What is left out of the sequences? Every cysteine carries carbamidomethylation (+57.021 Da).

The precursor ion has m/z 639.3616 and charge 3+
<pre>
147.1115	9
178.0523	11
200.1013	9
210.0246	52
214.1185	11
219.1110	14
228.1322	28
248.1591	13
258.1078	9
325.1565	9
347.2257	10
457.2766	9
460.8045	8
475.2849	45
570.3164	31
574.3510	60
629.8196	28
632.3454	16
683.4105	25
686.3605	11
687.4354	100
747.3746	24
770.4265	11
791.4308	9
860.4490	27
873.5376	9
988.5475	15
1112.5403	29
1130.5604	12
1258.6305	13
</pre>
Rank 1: KIEQALSTGDSVLVQVTK
Chance of being right: 0.99
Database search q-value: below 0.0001; From protein: Ribonuclease E (RAM_34405, A0A9R0UBS5); Protein positions: 441-458; Neutral mass: 1915.063 Da; Order not fixed by the main ion series: K1-A5, T8-G9
Fragment assignments:
- y1, 147.1115
- y2, 248.1591
- y3, 347.2257
- y4, 475.2849
- y5, 574.3510
- y6, 687.4354
- y8, 873.5376
- y9, 988.5475
- b5, 570.3164
- b6, 683.4105
- b7, 770.4265
- b11, 1130.5604
- y4-H2O, 457.2766
- b11-H2O, 1112.5403
- internal-QA, 200.1013
- internal-VQ, 228.1322
- internal-EQ, 258.1078

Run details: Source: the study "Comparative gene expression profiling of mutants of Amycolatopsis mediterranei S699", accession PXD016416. Sample organism: Amycolatopsis mediterranei S699. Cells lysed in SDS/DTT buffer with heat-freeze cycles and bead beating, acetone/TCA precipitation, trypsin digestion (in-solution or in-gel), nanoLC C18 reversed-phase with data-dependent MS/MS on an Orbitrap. Sample details: material: cells. The digestion used trypsin. Note that the instrument was Q Exactive.